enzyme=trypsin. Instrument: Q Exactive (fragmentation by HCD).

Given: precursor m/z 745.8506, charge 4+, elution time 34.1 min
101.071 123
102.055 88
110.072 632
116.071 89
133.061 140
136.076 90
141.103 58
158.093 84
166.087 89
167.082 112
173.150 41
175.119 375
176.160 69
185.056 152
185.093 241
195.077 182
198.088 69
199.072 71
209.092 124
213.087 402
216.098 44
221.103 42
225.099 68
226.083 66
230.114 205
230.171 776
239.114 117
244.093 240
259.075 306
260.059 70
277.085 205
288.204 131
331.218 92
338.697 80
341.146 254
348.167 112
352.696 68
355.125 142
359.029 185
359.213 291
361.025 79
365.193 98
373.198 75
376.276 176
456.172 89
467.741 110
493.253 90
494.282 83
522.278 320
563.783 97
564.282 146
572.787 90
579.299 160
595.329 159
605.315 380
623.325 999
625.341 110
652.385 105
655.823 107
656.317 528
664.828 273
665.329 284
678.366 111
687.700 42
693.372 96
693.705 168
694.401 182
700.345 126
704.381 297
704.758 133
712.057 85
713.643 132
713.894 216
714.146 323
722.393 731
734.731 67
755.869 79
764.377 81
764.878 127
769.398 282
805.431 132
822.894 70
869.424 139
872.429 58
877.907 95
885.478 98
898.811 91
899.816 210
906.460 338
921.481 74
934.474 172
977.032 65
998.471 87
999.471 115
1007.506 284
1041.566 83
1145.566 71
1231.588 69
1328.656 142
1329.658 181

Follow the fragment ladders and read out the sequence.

Precursor m/z = 745.8506, charge = 4+, neutral mass = 2979.373 Da.

y series, C-terminal end first, starting from the mass of water plus a proton (19.018):
y1 175.119: +156.101 = R
y2 365.193: +190.074 = W(+3.99)
y3 493.253: +128.060 = Q
y4 656.317: +163.064 = Y
y5 769.398: +113.081 = L/I
y6 906.460: +137.062 = H
y7 1007.506: +101.046 = T
y9 1231.588: +224.082 = maybe H + S; order not shown
y10 1328.656: +97.068 = P
The gap from the last y ion to the whole peptide (MH+) is 1651.72, which corresponds to a gap (residues unknown)

Stepping through the b ions from the N-terminus, beginning from a proton (1.007):
b1 359.213: +358.206 = E with the terminal +229.16
b2 522.278: +163.065 = Y
b3 623.325: +101.047 = T
b4 722.393: +99.068 = V
b5 869.424: +147.031 = M(+15.99)
b6 998.471: +129.047 = E

Across the two ladders, b 998.471 to the complement of y 1328.656: 654.26 = a gap (residues unknown)

That gives (tmt)-EYTVM(ox)E<654.26>P<224.082>THLYQW(kyn)R; these steps do not settle the rest. Each L may be isoleucine.

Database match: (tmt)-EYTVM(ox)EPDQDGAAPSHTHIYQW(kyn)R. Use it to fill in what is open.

- PDQDGAA: calculated 654.261, observed 654.26
- SH: calculated 224.091, observed 224.082
Its calculated mass is 2979.366 Da, and the precursor gives 2979.373.

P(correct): 90%
Peak identities:
101.07 imm. Q
102.06 imm. E
110.07 imm. H
136.08 imm. Y
158.09 y1-NH3
167.08 int PS-H2O
175.12 y1
185.09 int PS
213.09 int PD
216.10 int DQ-CO
221.10 int HT-H2O
225.10 int SH
230.17 cleaved tag
239.11 int HT
244.09 int DQ
259.08 int M(ox)E-H2O
277.09 int M(ox)E
331.22 a1
341.15 int PDQ
348.17 y2-NH3
359.21 b1
365.19 y2
456.17 int PDQD
493.25 y3
494.28 a2
522.28 b2
563.78 y8-H2O²⁺
572.79 y8²⁺
595.33 a3
605.32 b3-H2O
623.33 b3
655.82 y10-H2O²⁺
656.32 y4
664.83 y10²⁺
665.33 y10²⁺ isotope
694.40 a4
700.35 y11²⁺
704.38 b4-H2O
722.39 b4
755.87 y13-NH3²⁺
764.38 y13²⁺
764.88 y13²⁺ isotope
769.40 y5
805.43 b5-CH4SO
869.42 b5
906.46 y6
934.47 b6-CH4SO
998.47 b6
1007.51 y7
1231.59 y9
1328.66 y10
1329.66 y10 isotope